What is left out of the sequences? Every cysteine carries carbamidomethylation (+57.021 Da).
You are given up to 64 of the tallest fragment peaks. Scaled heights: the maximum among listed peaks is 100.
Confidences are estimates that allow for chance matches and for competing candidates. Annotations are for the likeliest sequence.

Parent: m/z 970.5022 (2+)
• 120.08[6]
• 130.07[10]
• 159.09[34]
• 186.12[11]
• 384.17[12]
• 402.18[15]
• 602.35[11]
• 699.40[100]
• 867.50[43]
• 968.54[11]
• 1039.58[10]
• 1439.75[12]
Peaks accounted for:
imm. W	159.09
b3-H2O	384.17
b3	402.18
y6	602.35
y7	699.40
y9	867.50
y10	968.54
y11	1039.58
y16	1439.75
Top hit: WTNVGTGNAATPAPPSTGLK
Confidence in the match: highly likely, 90%
Also possible: none close
Error: +5.1 ppm
Share of listed intensity explained: 90%
Bonds covered: 7 of 19
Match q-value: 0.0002
Protein: Amyloid beta A4 precursor protein-binding family B member 1-interacting protein (APBB1IP, F6WE40)
Residues: 586-605
Organism: Equus caballus
Neutral mass: 1938.990 Da
Residues whose order the peaks leave open: W1-N3, G5-A9, P12-A13, P15-K20

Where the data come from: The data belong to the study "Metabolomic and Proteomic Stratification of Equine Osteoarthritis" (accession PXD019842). The sample is from Equus caballus. Recorded for this sample: material: synovial fluid; extract: ProteoMiner depleted. Proteins were cut into peptides with trypsin. The data come from Q Exactive.